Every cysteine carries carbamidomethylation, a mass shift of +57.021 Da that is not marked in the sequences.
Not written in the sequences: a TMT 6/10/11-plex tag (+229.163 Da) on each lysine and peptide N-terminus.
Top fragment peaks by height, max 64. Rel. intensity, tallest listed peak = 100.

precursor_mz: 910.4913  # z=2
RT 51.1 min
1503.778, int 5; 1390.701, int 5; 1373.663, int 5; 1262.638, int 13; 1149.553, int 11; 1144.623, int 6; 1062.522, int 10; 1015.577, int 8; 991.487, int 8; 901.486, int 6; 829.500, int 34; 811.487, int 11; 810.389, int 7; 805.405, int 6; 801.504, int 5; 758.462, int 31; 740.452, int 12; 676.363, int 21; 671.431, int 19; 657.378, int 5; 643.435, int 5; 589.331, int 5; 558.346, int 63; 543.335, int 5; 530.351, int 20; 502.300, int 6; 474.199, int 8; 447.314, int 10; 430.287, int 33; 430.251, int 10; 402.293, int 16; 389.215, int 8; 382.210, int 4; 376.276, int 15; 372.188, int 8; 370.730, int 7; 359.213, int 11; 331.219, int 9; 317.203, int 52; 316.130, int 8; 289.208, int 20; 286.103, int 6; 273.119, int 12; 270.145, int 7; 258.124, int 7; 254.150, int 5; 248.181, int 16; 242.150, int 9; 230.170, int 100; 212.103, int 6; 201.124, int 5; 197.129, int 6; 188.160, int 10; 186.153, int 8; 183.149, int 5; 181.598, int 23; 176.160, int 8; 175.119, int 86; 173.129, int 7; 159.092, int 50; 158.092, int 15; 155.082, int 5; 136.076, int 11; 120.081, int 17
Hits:
1. SLQLSAWESSIVDR (very strong)
Chemical formula: C77[13C]4H131N20[15N]O26; Precursor error: +0.1 ppm; Backbone bonds with an ion: 12 of 13; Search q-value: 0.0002; Protein match: MAP7 domain-containing protein 1 (Map7d1, A0A8I5ZM56); Position in protein: 288-301; Protein's organism: Rattus norvegicus; Order taken from the database: V12-D13
Ion assignments: y1 (175.119); y3 (389.215); y4 (502.300); y5 (589.331); y6 (676.363); y7 (805.405); y8 (991.487); y9 (1062.522); y10 (1149.553); y11 (1262.638); y12 (1390.701); y13 (1503.778); b1 (317.203); b2 (430.287); b3 (558.346); b4 (671.431); b5 (758.462); b6 (829.500); b7 (1015.577); b8 (1144.623); y1-NH3 (158.092); y2-NH3 (273.119); y3-NH3 (372.188); y12-NH3 (1373.663); b5-H2O (740.452); b6-H2O (811.487); a1 (289.208); a2 (402.293); a3 (530.351); a4 (643.435); a6 (801.504); parent-H2O²⁺ (901.486); int(LS-CO) (173.129); int(LS) (201.124); int(LQ) (242.150); int(AW) (258.124); int(WE) (316.130); int(SAWE) (474.199); immonium W (159.092); whole tag (230.170)

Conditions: The biological material was derived from Rattus norvegicus. Digestion: trypsin. Instrument used: Orbitrap Fusion. Fragmentation used: HCD.